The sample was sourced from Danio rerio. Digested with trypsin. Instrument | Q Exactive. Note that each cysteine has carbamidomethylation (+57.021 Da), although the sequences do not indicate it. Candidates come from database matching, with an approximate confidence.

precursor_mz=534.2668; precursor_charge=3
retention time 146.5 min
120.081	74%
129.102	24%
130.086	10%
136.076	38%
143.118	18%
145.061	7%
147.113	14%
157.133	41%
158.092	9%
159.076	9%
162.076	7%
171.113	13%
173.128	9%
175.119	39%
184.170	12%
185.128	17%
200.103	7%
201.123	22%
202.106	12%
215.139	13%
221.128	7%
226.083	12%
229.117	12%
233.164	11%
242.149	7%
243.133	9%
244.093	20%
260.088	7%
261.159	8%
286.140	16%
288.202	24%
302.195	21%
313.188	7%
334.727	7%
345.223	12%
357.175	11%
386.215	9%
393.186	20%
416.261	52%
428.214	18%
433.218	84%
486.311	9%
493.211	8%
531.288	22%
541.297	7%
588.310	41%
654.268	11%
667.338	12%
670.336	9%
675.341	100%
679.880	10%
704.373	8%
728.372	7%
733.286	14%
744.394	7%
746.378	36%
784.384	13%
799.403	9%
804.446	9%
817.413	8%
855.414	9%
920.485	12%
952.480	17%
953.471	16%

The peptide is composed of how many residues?
It contains 16 residues.

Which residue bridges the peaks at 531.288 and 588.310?
For a gap of 57.022, the match is glycine (G), with residue mass 57.021.

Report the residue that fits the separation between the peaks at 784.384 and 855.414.
The peaks are 71.030 apart, matching alanine (A) with residue mass 71.037.

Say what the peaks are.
{"y1": 175.119, "y3": 345.223, "y4": 416.261, "y5": 531.288, "y6": 588.310, "y7": 675.341, "y8": 746.378, "y9": 817.413, "b2": 185.128, "b3": 313.188, "b4": 428.214, "b5": 541.297, "b6": 670.336, "b7": 784.384, "b8": 855.414, "y1-NH3": 158.092, "y8-H2O": 728.372, "y9-H2O": 799.403, "a2": 157.133, "int AAV": 242.149, "int GDA": 244.093, "int SGD": 260.088, "int LQD": 357.175}

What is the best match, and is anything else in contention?
1) ALQDLENAASGDAAVR, 0.99

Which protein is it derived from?
Regulation of nuclear pre-mRNA domain-containing protein 1B isoform X1 (rprd1b, A0A8M2B9C1), residues 192 to 207.

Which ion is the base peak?
Ion: y7. m/z: 675.341. Corresponds to the last 7 residues (SGDAAVR), charge 1+.

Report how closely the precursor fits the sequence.
The theoretical m/z is 534.2690, which gives an error of -4.2 ppm.

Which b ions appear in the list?
b2, b3, b4, b5, b6, b7 and b8.